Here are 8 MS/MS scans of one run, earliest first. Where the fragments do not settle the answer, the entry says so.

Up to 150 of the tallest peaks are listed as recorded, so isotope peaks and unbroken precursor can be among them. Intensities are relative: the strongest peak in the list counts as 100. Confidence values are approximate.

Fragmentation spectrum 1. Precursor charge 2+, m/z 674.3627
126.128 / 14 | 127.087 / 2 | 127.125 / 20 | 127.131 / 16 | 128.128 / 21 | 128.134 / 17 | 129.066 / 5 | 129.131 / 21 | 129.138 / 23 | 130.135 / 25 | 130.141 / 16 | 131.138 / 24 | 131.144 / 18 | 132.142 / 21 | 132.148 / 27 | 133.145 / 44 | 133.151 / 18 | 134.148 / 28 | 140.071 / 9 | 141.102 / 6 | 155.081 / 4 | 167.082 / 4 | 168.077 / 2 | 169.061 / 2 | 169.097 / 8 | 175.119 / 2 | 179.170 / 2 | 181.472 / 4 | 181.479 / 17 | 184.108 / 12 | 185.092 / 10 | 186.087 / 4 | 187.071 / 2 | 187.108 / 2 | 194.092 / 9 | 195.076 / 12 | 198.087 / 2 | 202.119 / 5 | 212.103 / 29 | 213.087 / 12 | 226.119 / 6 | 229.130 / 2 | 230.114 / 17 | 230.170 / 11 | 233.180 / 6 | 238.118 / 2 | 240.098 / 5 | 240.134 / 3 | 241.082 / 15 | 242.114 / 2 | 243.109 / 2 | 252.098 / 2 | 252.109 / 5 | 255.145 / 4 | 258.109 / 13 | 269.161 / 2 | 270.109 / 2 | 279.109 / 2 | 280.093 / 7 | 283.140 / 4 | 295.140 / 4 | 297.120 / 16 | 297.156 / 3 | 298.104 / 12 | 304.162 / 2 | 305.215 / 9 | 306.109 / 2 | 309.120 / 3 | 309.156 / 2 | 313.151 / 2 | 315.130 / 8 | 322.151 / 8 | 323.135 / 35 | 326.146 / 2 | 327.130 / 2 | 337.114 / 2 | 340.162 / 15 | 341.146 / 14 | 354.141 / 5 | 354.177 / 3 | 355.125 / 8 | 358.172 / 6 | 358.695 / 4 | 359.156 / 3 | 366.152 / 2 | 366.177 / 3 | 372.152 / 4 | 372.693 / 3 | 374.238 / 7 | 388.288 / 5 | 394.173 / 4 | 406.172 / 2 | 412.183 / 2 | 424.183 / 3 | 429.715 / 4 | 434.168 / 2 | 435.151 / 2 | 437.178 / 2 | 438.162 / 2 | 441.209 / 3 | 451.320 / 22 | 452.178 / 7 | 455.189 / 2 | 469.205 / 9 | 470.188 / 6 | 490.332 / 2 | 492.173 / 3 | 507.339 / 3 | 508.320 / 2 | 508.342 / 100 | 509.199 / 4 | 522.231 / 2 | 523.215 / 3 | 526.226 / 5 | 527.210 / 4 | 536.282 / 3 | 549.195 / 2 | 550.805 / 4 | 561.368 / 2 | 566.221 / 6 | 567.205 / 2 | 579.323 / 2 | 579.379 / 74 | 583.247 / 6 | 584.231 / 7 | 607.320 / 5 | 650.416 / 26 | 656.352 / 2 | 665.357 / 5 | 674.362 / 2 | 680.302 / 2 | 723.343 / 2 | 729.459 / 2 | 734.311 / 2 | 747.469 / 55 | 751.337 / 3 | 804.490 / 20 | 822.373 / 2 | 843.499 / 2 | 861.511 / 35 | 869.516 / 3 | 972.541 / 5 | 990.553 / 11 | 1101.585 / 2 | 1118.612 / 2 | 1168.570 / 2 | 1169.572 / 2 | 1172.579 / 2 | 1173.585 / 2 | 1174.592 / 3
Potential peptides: unknown
Observed mass: 1346.711 Da

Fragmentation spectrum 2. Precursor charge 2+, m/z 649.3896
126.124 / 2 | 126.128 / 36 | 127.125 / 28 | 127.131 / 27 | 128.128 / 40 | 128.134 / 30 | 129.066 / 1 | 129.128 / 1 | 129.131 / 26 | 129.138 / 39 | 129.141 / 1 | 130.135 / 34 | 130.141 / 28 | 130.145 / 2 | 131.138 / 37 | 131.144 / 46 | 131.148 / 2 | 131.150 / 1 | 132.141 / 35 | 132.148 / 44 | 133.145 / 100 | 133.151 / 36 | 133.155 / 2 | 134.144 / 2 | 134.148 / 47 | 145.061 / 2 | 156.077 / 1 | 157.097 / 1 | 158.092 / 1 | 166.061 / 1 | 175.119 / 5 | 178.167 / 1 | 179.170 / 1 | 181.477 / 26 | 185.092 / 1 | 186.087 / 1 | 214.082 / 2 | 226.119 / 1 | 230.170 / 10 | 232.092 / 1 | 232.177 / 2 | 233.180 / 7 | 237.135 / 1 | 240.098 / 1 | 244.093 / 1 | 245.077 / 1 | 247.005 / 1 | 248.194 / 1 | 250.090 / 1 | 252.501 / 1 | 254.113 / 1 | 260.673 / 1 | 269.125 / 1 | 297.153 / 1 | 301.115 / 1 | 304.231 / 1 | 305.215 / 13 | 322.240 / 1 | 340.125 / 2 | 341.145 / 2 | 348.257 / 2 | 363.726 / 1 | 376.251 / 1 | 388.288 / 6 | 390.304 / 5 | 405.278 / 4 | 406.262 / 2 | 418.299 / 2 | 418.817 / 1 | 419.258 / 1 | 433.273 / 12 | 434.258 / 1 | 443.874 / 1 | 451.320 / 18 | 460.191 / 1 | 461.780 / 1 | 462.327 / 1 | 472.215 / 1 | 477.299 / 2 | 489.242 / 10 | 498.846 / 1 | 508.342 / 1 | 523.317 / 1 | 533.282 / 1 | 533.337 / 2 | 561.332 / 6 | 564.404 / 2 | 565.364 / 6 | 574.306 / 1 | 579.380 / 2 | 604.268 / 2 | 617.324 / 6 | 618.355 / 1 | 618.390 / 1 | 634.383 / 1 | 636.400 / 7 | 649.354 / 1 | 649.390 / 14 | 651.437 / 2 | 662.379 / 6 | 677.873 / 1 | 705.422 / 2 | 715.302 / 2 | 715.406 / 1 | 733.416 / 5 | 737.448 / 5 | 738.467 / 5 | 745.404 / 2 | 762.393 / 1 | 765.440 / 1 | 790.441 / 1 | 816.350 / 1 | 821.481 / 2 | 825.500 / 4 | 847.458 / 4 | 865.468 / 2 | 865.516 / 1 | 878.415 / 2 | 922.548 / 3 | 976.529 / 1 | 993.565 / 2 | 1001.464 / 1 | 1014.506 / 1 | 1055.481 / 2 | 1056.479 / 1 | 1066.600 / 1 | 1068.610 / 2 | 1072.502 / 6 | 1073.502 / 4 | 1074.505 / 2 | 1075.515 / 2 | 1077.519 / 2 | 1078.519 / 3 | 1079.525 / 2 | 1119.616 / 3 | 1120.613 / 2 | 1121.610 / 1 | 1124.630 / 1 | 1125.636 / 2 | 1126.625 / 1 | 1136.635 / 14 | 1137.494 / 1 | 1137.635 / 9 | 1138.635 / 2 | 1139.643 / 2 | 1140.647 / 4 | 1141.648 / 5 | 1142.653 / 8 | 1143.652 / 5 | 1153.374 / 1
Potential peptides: none found
Observed mass: 1296.765 Da

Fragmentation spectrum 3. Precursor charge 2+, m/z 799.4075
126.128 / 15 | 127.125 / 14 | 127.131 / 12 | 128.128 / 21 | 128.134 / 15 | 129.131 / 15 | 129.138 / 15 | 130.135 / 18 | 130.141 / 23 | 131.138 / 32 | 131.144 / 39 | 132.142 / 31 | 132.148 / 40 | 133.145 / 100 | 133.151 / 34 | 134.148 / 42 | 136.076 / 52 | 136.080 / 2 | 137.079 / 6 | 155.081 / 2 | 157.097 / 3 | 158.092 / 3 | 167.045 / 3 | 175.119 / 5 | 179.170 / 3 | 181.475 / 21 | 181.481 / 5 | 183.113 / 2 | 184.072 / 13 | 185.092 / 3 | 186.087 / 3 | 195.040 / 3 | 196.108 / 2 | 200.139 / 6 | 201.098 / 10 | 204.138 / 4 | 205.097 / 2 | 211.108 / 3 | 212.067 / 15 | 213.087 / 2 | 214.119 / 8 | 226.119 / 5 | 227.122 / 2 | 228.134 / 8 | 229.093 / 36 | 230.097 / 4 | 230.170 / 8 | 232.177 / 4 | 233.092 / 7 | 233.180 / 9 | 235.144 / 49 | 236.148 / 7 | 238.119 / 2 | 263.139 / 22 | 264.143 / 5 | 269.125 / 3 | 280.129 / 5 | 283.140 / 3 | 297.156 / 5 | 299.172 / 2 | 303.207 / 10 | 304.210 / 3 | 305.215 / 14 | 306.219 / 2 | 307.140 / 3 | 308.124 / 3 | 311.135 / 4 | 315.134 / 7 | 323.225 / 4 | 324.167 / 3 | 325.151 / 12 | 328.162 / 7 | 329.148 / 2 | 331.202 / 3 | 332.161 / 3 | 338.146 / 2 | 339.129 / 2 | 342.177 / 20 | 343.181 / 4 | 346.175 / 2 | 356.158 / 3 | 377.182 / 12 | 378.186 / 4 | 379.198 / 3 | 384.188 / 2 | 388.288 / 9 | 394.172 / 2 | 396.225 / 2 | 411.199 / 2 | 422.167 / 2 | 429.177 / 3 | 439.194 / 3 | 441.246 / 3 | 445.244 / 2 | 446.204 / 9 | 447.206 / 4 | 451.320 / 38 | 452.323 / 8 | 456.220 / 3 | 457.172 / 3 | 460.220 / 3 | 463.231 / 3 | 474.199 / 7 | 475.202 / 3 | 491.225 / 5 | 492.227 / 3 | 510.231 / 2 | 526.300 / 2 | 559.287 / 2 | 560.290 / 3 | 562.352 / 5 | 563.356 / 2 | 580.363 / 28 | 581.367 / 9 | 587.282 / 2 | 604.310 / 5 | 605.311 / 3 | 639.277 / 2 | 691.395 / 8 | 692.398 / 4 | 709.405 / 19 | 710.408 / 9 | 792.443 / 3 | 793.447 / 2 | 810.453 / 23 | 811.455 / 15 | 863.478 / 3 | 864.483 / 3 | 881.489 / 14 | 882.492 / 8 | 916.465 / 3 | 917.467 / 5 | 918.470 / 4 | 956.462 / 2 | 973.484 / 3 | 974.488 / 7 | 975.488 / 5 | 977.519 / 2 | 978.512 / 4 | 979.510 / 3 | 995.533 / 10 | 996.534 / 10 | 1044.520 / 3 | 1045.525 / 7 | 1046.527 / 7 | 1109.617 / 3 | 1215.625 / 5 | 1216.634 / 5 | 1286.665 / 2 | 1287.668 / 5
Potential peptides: none found
Observed mass: 1596.800 Da

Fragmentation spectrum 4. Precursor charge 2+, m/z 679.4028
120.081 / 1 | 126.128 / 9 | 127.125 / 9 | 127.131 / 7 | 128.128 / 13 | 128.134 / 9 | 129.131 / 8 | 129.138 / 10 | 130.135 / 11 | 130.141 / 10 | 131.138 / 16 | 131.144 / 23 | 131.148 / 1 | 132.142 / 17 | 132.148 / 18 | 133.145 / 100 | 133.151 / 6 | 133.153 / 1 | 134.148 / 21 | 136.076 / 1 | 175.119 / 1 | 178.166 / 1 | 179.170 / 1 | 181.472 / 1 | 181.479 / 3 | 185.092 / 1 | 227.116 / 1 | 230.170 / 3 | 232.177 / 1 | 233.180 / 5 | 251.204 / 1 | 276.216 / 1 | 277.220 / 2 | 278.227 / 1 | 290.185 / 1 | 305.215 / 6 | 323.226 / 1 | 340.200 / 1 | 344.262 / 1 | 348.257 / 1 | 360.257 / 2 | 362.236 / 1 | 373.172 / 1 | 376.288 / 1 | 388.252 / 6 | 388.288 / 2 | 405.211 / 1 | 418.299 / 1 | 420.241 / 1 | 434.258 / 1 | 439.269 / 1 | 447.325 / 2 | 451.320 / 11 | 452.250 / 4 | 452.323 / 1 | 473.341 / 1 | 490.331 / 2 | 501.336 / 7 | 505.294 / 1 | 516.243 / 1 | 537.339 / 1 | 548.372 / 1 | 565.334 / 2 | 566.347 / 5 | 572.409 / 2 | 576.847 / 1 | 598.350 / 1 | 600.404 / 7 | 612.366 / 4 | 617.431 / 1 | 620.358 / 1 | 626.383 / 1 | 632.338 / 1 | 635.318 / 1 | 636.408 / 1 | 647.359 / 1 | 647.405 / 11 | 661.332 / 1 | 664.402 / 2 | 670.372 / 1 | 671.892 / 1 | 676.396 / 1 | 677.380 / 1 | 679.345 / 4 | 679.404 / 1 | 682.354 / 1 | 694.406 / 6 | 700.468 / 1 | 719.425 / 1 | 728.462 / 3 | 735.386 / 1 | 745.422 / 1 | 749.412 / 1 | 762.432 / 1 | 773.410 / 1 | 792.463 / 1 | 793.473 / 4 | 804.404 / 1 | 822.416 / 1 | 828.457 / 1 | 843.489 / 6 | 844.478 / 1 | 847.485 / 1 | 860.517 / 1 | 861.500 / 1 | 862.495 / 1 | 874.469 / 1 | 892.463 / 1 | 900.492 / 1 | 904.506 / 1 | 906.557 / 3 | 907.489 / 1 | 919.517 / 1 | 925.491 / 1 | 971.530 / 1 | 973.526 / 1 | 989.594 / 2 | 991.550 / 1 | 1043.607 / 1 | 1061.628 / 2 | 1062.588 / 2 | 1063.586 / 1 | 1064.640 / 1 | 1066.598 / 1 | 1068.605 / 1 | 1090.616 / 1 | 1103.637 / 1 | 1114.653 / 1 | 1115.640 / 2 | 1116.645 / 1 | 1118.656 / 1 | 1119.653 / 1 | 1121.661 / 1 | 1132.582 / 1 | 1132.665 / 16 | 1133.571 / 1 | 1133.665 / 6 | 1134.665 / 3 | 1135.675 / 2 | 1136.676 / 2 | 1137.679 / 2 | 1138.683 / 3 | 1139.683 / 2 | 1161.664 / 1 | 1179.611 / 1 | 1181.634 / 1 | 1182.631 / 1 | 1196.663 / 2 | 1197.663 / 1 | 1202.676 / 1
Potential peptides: unidentified
Observed mass: 1356.791 Da

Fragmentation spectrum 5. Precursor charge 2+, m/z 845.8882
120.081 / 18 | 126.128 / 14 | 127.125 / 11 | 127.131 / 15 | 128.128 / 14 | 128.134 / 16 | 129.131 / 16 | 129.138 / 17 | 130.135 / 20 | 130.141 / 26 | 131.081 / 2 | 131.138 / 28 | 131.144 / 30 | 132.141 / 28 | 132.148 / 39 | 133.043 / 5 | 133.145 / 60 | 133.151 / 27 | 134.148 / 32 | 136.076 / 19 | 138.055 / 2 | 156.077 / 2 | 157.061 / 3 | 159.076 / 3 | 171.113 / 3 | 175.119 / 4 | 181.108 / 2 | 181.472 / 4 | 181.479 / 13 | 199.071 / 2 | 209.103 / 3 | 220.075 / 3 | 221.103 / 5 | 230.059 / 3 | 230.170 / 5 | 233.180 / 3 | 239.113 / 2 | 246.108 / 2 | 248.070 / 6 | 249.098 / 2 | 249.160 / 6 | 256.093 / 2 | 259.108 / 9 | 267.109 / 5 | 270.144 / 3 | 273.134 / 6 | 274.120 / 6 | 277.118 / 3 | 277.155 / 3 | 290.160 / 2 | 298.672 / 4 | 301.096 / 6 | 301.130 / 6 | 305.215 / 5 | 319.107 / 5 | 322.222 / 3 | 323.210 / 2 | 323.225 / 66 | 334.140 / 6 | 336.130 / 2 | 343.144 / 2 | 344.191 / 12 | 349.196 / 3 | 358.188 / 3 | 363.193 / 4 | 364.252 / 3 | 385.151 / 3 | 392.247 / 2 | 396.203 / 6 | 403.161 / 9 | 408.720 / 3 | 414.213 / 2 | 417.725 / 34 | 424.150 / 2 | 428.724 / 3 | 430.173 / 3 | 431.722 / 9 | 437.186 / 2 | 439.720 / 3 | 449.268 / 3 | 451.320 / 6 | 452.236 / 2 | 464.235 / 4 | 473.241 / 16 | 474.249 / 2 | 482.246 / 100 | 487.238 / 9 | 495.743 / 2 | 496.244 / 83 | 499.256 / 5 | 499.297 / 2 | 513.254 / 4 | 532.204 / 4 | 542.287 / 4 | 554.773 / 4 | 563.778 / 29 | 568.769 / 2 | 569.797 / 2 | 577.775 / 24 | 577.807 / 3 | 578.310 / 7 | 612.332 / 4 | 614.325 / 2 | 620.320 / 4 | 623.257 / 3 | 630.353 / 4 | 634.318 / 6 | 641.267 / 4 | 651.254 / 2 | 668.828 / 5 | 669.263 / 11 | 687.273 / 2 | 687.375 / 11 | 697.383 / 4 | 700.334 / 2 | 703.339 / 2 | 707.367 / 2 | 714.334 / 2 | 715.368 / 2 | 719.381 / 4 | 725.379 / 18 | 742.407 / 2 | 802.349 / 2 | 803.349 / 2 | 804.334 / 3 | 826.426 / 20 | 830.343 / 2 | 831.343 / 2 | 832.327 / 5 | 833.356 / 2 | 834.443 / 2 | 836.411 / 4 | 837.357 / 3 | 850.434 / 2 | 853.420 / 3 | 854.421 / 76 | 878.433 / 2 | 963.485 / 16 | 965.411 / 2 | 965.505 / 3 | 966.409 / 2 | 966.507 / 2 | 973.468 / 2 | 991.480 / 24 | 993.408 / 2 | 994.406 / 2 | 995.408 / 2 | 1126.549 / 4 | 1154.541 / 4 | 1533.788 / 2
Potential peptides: unassigned
Observed mass: 1689.762 Da

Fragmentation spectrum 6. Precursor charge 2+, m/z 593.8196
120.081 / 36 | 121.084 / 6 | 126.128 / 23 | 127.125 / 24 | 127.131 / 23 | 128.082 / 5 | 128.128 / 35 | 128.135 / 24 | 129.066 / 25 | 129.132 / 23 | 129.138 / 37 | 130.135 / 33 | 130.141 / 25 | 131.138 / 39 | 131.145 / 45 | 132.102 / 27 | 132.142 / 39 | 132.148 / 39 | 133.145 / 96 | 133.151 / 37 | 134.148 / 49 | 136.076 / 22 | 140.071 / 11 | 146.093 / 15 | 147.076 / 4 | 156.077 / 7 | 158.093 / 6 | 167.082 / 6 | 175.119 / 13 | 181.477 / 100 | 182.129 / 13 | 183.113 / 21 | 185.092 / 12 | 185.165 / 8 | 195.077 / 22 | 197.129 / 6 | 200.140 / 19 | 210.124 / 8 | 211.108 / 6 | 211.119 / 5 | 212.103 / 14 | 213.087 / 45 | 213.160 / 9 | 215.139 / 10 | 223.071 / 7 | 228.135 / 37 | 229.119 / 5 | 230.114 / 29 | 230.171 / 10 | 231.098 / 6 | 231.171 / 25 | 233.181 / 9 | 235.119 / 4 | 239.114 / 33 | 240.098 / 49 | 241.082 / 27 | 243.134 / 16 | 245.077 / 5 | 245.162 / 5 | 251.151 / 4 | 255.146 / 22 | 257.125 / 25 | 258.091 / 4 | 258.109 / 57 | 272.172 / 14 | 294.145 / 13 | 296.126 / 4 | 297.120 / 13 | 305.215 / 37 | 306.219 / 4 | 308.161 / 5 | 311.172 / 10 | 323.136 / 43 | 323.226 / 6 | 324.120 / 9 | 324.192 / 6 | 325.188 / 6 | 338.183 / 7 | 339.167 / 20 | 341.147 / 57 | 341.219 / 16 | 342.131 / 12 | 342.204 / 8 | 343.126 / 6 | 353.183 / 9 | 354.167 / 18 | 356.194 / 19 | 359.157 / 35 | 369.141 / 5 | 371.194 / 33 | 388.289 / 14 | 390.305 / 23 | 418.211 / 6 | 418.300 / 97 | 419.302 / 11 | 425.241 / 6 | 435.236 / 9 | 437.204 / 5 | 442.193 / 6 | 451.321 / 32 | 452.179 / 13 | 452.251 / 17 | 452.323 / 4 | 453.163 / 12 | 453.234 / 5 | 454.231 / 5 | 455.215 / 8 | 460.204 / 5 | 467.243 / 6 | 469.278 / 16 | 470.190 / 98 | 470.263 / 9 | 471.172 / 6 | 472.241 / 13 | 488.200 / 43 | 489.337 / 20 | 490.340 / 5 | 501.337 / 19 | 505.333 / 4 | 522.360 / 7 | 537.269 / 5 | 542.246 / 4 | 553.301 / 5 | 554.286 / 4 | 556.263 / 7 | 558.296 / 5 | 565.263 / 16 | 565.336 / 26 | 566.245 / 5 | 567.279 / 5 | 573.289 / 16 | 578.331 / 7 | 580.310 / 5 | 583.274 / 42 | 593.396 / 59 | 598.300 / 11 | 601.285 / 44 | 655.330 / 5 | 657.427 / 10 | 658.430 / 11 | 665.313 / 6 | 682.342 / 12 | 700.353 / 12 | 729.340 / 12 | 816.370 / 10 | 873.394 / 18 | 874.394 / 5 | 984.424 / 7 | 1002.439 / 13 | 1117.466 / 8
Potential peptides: none found
Observed mass: 1185.625 Da

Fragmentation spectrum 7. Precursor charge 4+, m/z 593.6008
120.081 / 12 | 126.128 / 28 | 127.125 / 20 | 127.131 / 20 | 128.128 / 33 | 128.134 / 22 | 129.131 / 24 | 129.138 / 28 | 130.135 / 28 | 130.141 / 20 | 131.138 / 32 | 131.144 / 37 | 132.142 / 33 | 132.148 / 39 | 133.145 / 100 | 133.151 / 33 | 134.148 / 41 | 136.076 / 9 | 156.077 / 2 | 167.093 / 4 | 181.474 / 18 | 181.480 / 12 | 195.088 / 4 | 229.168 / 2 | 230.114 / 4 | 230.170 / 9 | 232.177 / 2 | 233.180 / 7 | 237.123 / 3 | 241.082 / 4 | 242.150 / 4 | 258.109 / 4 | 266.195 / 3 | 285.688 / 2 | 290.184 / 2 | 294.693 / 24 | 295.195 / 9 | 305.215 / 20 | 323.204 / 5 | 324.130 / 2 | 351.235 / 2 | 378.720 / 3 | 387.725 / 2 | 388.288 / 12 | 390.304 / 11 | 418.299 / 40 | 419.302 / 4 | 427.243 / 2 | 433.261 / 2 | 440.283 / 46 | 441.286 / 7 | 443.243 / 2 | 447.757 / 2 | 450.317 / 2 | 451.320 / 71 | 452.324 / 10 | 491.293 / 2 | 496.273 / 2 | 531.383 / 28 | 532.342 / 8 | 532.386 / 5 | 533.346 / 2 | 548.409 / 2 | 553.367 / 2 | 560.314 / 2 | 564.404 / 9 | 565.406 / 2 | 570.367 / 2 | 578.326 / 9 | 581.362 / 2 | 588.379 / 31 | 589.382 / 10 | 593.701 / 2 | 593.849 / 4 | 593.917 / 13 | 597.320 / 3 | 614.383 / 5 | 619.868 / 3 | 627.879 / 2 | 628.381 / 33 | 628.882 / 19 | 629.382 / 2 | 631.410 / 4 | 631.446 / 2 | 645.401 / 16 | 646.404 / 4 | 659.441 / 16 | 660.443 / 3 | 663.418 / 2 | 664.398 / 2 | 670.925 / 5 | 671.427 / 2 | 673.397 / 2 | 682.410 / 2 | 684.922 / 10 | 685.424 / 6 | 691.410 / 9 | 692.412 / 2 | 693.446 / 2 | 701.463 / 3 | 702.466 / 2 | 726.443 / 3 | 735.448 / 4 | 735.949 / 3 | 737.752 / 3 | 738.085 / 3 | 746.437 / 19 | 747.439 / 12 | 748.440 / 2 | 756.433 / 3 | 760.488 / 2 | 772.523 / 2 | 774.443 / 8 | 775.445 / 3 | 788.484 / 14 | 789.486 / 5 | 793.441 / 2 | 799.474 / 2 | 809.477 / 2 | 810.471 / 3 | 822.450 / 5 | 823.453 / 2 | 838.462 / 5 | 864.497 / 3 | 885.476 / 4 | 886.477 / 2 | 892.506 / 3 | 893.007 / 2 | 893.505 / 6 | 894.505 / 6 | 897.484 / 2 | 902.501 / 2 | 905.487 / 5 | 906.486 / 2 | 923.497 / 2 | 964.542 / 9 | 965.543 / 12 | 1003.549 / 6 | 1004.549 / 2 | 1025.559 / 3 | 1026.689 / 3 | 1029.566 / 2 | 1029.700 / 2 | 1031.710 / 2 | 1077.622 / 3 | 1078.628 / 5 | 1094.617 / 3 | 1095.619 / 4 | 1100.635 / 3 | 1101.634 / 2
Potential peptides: no reliable match
Observed mass: 2370.374 Da

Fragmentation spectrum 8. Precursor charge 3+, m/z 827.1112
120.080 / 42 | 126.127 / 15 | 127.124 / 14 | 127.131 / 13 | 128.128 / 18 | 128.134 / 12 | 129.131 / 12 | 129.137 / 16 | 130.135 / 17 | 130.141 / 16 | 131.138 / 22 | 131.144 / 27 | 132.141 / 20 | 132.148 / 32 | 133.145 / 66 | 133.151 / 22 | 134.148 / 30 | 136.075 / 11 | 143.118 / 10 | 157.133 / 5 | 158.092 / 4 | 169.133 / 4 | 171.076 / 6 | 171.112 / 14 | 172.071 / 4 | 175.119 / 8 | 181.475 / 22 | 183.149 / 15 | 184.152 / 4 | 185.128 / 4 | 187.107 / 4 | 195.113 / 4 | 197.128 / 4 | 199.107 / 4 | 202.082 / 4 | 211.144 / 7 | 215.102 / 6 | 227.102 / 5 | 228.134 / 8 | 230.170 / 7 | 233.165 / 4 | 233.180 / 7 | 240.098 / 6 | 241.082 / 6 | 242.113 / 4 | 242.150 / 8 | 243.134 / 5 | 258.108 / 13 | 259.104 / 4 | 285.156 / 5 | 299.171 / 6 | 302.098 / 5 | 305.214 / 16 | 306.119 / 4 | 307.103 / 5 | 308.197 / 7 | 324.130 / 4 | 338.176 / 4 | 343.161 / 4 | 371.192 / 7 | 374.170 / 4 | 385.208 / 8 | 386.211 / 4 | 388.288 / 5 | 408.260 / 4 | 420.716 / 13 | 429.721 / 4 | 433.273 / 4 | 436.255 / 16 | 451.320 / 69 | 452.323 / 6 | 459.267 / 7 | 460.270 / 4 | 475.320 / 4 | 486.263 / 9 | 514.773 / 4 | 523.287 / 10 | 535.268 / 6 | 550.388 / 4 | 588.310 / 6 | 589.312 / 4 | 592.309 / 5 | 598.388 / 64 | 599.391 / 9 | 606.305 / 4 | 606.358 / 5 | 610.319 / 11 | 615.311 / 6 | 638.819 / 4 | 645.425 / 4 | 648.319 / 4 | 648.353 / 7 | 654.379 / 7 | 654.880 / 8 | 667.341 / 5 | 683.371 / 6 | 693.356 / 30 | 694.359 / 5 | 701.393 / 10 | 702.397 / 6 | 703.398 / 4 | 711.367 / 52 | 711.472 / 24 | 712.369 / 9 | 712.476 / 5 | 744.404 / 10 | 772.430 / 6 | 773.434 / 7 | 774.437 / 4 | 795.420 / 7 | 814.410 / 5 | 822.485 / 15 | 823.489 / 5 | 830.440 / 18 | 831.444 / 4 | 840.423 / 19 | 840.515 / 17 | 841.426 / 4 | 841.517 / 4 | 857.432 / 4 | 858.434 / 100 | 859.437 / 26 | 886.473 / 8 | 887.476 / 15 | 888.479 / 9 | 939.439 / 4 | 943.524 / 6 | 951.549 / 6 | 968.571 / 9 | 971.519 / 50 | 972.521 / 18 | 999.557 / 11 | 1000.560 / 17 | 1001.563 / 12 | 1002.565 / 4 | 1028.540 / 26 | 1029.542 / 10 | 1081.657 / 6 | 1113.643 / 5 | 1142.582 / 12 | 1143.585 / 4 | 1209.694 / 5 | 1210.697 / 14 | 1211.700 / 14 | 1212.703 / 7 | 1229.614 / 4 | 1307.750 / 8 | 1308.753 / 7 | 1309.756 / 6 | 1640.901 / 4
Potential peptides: no peptide assigned
Observed mass: 2478.312 Da

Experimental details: Organisms in this study: Homo sapiens and Mus musculus. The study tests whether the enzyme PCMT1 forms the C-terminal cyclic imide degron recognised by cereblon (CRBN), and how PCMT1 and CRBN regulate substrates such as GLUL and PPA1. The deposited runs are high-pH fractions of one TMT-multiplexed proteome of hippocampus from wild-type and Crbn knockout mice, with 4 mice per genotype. The peptides come from proteins digested with trypsin. Recorded with HCD fragmentation (instrument: Orbitrap Eclipse).